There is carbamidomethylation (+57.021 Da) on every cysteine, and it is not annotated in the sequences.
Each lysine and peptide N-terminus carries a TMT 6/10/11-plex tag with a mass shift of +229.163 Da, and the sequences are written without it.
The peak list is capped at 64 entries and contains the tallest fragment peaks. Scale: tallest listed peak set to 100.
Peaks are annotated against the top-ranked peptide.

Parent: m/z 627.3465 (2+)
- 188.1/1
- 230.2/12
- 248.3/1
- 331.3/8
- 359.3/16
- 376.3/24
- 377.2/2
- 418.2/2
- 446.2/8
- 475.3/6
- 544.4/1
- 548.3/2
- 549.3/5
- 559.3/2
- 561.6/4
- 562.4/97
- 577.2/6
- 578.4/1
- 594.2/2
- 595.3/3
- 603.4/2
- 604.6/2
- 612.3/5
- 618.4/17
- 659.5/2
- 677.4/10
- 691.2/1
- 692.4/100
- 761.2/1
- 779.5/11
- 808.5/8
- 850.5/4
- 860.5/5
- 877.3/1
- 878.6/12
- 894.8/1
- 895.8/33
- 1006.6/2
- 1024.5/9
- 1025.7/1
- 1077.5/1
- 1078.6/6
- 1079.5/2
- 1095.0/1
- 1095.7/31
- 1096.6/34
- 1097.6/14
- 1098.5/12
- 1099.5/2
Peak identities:
692.4 → b4
562.4 → y3
895.8 → y6
376.3 → y1
618.4 → parent-H2O 2+
359.3 → b1
878.6 → b6
779.5 → b5
677.4 → y4
331.3 → a1
446.2 → b2
808.5 → y5
475.3 → y2
577.2 → b3
860.5 → b6-H2O
549.3 → a3
850.5 → a6
377.2 → y1 isotope
Proposed peptides: {"ESMDSVK": "very high, 99%"}
Mass error: +3.6 ppm
Explained intensity: 70%
Backbone bonds with an ion: 6 of 6
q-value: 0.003
Protein match: Sulfhydryl oxidase 2 (QSOX2, Q6ZRP7)
Protein positions: 489-495
Protein's organism: Homo sapiens
Order taken from the database: none

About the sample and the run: Sample from Homo sapiens. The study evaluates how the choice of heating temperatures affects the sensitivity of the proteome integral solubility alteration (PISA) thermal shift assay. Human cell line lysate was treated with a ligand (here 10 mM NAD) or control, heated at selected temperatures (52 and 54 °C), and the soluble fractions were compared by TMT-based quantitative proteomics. The sample: material: cell line lysate. Protease for the digest: trypsin. Spectra from Orbitrap Fusion, fragmentation method CID. Fragment masses are of low resolution, good to about 0.5 m/z.